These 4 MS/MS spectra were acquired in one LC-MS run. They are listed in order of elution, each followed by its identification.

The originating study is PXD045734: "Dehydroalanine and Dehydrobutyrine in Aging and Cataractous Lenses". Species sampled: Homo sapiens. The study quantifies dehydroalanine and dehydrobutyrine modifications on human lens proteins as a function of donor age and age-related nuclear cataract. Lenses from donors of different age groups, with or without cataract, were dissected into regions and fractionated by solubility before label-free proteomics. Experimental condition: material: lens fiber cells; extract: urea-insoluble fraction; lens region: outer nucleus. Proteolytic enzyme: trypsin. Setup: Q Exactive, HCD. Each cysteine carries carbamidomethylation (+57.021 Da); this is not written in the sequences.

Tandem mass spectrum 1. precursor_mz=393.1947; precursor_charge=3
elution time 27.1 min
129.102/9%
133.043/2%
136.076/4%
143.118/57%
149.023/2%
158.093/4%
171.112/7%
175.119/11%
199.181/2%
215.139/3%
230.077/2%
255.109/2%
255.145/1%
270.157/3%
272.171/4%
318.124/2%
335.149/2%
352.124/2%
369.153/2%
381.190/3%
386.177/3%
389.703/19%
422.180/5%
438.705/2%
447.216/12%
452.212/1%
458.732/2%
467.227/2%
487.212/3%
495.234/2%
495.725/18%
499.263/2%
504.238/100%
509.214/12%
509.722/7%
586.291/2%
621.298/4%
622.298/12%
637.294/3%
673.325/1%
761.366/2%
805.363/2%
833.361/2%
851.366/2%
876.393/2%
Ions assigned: 175.12 (y(1)) | 335.15 (y(2)) | 422.18 (y(3)) | 509.21 (y(4)) | 255.11 (y(4)(2+)) | 622.30 (y(5)) | 389.70 (y(6)(2+)) | 447.22 (y(7)(2+)) | 504.24 (y(8)(2+)) | 171.11 (b(2)) | 158.09 (y(1)-17) | 318.12 (y(2)-17) | 761.37 (y(6)-17) | 381.19 (y(6)-17(2+)) | 876.39 (y(7)-17) | 438.71 (y(7)-17(2+)) | 495.23 (y(8)-18(2+)) | 495.73 (y(8)-17(2+)) | 143.12 (a(2)) | 230.08 (internal-ND) | 386.18 (internal-NDR) | 499.26 (internal-LNDR) | 133.04 (immonium C(cam))
Match: GLNDRLSSCR - very strong
Formula: C45H80N18O17S | Monoisotopic mass: 1176.5670 Da | Source protein: Gamma-crystallin S (CRYGS, P22914) | Residues: 75-84 | Taxon: Homo sapiens | Order not shown by the fragments: G1-L2

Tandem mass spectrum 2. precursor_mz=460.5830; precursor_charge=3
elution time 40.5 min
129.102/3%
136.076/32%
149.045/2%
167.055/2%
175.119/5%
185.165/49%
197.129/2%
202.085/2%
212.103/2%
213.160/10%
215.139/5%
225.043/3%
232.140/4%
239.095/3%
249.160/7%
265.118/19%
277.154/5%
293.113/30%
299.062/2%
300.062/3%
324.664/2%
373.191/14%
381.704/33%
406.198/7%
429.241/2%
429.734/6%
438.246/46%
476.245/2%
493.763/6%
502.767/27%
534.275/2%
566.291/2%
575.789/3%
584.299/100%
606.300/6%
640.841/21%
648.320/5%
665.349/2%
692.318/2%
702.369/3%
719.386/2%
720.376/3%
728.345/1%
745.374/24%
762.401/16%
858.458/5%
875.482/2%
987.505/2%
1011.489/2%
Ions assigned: 175.12 (y(1)) | 232.14 (y(2)) | 665.35 (y(5)) | 762.40 (y(6)) | 381.70 (y(6)(2+)) | 875.48 (y(7)) | 438.25 (y(7)(2+)) | 502.77 (y(8)(2+)) | 584.30 (y(9)(2+)) | 640.84 (y(10)(2+)) | 213.16 (b(2)) | 534.28 (y(4)-17) | 648.32 (y(5)-17) | 324.66 (y(5)-17(2+)) | 745.37 (y(6)-17) | 373.19 (y(6)-17(2+)) | 858.46 (y(7)-17) | 429.73 (y(7)-17(2+)) | 987.51 (y(8)-17) | 493.76 (y(8)-18(2+)) | 575.79 (y(9)-17(2+)) | 566.29 (b(9)-17(2+)) | 185.17 (a(2)) | 212.10 (internal-PN) | 249.16 (internal-LY-28) | 265.12 (internal-YE-28) | 277.15 (internal-LY) | 293.11 (internal-YE) | 406.20 (internal-LYE) | 136.08 (immonium Y)
Match: VLYELPNYRGR - very strong
Formula: C63H98N18O17 | Monoisotopic mass: 1378.7357 Da | Source protein: Gamma-crystallin C (CRYGC, P07315) | Residues: 132-142 | Taxon: Homo sapiens | Order not shown by the fragments: N7-R9

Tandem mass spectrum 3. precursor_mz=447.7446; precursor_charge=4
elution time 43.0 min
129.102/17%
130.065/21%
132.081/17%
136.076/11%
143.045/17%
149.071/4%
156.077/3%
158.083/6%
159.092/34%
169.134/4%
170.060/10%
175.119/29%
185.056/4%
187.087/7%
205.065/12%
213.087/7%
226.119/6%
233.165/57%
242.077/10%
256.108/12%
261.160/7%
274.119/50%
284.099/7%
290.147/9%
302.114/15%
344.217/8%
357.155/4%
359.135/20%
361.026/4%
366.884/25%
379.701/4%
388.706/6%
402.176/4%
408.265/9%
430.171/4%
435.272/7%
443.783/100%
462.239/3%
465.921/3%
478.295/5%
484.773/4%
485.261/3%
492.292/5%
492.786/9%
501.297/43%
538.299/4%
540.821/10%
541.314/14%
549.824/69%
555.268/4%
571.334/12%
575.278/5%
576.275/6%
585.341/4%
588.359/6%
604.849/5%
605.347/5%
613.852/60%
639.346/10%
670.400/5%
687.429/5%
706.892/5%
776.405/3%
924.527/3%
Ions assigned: 175.12 (y(1)) | 588.36 (y(5)) | 687.43 (y(6)) | 344.22 (y(6)(2+)) | 408.27 (y(7)(2+)) | 443.78 (y(8)(2+)) | 501.30 (y(9)(2+)) | 549.82 (y(10)(2+)) | 366.88 (y(10)(3+)) | 585.34 (y(11)(2+)) | 613.85 (y(12)(2+)) | 706.89 (y(13)(2+)) | 261.16 (b(2)) | 571.33 (y(5)-17) | 670.40 (y(6)-17) | 435.27 (y(8)-17(2+)) | 492.29 (y(9)-18(2+)) | 492.79 (y(9)-17(2+)) | 540.82 (y(10)-18(2+)) | 541.31 (y(10)-17(2+)) | 604.85 (y(12)-18(2+)) | 233.17 (a(2)) | 213.09 (internal-PN(deam)) | 226.12 (internal-GAP) | 274.12 (internal-DW-28) | 302.11 (internal-DW) | 359.14 (internal-DWG) | 430.17 (internal-DWGA) | 159.09 (immonium W) | 605.35 (y(12)-18(2+)+i)
Match: FLDWGAPN(deam)AKVGSLRR - very strong
Formula: C81H126N24O22 | Monoisotopic mass: 1786.9479 Da | Source protein: Gamma-crystallin B (CRYGB, P07316) | Residues: 155-170 | Taxon: Homo sapiens | Order not shown by the fragments: F1-L2, G12-R15

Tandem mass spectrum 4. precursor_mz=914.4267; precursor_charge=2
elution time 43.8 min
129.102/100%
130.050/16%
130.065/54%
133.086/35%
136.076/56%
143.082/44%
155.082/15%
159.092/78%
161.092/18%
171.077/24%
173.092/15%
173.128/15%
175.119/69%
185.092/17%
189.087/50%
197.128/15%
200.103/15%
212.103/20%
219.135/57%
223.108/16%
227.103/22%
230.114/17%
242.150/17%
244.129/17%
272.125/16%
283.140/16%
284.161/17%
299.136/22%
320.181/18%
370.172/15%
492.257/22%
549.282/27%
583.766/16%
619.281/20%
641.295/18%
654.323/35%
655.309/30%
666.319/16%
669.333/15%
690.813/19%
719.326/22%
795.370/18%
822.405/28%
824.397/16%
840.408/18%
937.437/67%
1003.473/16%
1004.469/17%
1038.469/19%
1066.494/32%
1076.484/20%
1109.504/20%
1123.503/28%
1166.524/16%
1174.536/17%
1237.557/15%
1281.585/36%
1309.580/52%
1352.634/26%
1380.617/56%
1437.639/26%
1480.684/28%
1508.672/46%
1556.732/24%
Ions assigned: 219.14 (y(2)) | 320.18 (y(3)) | 1174.54 (y(12)) | 1556.73 (y(15)) | 143.08 (b(2)) | 272.13 (b(3)) | 654.32 (b(6)) | 822.41 (b(8)) | 937.44 (b(9)) | 1123.50 (b(11)) | 1309.58 (b(12)) | 1380.62 (b(13)) | 690.81 (b(13)(2+)) | 1437.64 (b(14)) | 719.33 (b(14)(2+)) | 1508.67 (b(15)) | 244.13 (a(3)) | 1281.59 (a(12)) | 1480.68 (a(15)) | 200.10 (internal-AGA) | 212.10 (internal-GAT-18) | 230.11 (internal-GAT) | 666.32 (internal-PERPAD) | 159.09 (immonium W)
Match: AAEPERPADEGWAGATSL - very strong
Formula: C78H118N22O29 | Monoisotopic mass: 1826.8435 Da | Source protein: Filensin (BFSP1, Q12934) | Residues: 24-41 | Taxon: Homo sapiens | Order not shown by the fragments: P4-R6, P7-A8, E10-G11, S17-L18